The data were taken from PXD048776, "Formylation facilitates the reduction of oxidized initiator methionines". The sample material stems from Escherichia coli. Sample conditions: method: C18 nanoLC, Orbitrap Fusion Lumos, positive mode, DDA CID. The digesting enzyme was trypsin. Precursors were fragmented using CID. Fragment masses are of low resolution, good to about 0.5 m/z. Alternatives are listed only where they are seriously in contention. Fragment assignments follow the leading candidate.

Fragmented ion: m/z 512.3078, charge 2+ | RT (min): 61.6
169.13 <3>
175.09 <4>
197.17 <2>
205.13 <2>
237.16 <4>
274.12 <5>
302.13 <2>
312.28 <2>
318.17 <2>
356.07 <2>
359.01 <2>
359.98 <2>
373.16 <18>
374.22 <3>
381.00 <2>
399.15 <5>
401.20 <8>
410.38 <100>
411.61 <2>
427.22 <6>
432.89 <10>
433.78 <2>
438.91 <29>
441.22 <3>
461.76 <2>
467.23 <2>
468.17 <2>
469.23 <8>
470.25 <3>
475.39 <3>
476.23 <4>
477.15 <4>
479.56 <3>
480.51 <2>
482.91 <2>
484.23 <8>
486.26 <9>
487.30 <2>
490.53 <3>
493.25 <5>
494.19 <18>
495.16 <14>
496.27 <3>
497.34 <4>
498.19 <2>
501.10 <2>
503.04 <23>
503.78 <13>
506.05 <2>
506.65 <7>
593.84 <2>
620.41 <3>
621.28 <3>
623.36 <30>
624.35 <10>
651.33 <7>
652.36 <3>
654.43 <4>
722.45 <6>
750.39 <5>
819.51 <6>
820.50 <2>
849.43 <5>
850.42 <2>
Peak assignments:
y1: 175.09
y3: 373.16
y5: 623.36
y7: 819.51
y7++: 410.38
y8++: 438.91
b2: 205.13
b3: 302.13
b4: 401.20
b6: 651.33
b7: 750.39
b8: 849.43
y4-NH3: 493.25
a5: 486.26
parent-H2O++: 503.04
y3 isotope: 374.22
y5 isotope: 624.35
b6 isotope: 652.36
y7 isotope: 820.50
b8 isotope: 850.42
Putative peptide: FGPVLHVVR
Chance of being right: 0.99
PTMs: none | Theoretical neutral mass: 1022.6025 Da | Error: -1.5 ppm | Explained intensity: 59% | Backbone bonds with an ion: 7 of 8 | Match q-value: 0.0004 | Measured neutral mass: 1022.601 Da | Termini: one end was not made by the enzyme